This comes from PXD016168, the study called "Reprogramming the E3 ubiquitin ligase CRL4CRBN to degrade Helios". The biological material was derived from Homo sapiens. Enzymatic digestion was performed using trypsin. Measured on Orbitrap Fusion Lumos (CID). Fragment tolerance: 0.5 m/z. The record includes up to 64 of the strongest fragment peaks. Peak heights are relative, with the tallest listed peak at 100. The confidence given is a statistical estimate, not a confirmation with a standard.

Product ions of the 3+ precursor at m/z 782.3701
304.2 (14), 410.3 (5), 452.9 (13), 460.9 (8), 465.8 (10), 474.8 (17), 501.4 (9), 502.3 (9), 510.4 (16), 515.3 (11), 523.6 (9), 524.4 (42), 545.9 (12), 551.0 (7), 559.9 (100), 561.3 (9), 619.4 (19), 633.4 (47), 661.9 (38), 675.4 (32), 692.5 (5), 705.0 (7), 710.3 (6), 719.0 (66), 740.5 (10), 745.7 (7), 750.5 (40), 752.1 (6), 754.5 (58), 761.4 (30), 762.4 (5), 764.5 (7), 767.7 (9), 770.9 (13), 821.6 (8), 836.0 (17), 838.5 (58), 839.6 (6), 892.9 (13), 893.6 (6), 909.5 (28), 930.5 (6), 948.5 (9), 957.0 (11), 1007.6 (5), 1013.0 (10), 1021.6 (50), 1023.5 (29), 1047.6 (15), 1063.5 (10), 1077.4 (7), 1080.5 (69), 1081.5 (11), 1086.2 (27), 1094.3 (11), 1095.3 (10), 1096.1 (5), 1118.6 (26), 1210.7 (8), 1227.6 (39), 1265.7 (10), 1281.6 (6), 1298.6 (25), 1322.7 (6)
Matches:
1. [TMT6plex]-RDC[Carbamidomethyl]WTVAFGNAYNQEER [0.99]
Molecular formula: C98[13C]4H150N29[15N]O32S
Calculated monoisotopic mass: 2344.0858 Da
Cleavages seen: 13 of 16
Protein: Dynein axonemal assembly factor 10 (DNAAF10, Q96MX6)
Species: Homo sapiens
Measured neutral mass: 2344.088 Da
Identified fragments:
y2 304.2
b5^2 474.8
b2 501.4
b6^2 524.4
b7^2 559.9
y4 561.3
a3 or b8^2 633.4
b9^2 661.9
y5 675.4
b10^2 719.0
b11^2 754.5
b12^2 836.0
y6 838.5
y6 M+1 839.6
b13^2 892.9
y7 909.5
b5-H2O 930.5
b5 948.5
b14^2 957.0
b15^2 1021.6
y8 1023.5
b6 1047.6
y9-NH3 1063.5
y9 1080.5
y9 M+1 1081.5
b16^2 1086.2
b7 1118.6
y10-NH3 1210.7
y10 1227.6
b8 1265.7
y11-NH3 1281.6
y11 1298.6
b9 1322.7